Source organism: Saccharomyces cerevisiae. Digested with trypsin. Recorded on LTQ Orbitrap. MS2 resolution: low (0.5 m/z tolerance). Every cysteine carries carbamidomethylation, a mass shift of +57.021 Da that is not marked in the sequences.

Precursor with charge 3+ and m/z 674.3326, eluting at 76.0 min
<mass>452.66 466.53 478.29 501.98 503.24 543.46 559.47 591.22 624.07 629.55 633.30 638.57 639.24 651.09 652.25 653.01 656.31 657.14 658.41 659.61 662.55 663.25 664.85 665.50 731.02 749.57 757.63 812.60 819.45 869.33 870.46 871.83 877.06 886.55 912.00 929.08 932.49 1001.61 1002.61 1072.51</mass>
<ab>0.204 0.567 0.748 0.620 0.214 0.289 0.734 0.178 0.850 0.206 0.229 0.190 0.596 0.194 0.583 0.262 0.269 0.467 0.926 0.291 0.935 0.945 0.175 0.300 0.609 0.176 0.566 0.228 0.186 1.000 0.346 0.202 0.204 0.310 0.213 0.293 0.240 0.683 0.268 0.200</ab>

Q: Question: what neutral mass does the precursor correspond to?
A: The value is 2019.976 Da, the product of (m/z − 1.00728) and 3.

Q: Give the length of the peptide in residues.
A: The peptide has 17 residues.

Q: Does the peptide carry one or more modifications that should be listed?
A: Yes, it has a heavy SILAC label on K17.

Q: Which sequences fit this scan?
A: QAAIHQNWADEVDYLNK(+6)
Confidence: confident, 99%
Close rivals: none close

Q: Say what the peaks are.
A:
mz,ion
466.53,b8-H2O^2
543.46,y4
658.41,y5
659.61,y5 isotope
757.63,y6
812.60,b14-H2O^2
819.45,y13^2
886.55,y7
1001.61,y8
1072.51,y9

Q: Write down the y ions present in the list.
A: y4, y5, y6, y7, y8, y9 and y13.

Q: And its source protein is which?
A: S-adenosylmethionine decarboxylase proenzyme (SPE2, P21182), residues 152 to 168.